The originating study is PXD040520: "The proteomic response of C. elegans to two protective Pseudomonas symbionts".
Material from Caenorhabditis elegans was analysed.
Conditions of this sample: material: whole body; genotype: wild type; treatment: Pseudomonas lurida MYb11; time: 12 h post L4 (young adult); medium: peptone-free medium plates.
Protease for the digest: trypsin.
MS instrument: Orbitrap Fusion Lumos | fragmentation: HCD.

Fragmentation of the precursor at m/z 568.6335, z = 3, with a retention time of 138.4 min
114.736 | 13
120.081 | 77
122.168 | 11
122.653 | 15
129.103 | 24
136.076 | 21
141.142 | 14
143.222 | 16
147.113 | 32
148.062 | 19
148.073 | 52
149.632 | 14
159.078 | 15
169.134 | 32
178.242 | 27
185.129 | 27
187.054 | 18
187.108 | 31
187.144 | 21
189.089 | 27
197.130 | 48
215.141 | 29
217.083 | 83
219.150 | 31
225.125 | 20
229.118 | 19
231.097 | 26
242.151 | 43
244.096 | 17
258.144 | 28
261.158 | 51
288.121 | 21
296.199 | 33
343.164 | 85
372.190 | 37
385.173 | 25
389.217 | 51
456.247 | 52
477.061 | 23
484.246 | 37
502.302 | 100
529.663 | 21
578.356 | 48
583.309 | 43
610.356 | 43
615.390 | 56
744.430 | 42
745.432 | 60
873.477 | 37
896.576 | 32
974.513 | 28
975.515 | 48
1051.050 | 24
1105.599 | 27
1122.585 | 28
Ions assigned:
y4: 502.30
b2: 217.08
F immonium: 120.08
y5: 615.39
a5: 456.25
y2: 261.16
y3: 389.22
b6: 583.31
y6: 744.43
b5: 484.25
y3-NH3: 372.19
y7: 873.48
internal-PVV: 296.20
y1: 147.11
y8: 974.51
a2: 189.09
b4: 385.17
y1-H2O: 129.10
b3: 288.12
Sequences that fit:
1. TDAPVVFTEEILQNK, probability 99%
Monoisotopic mass: 1702.8778 Da
Intensity explained: 45%
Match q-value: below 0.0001
Source protein: Heat shock protein 110 (hsp-110, Q05036)
Position in protein: 717-731
Organism: Caenorhabditis elegans
Neutral mass: 1702.879 Da
Order not shown by the fragments: T1-D2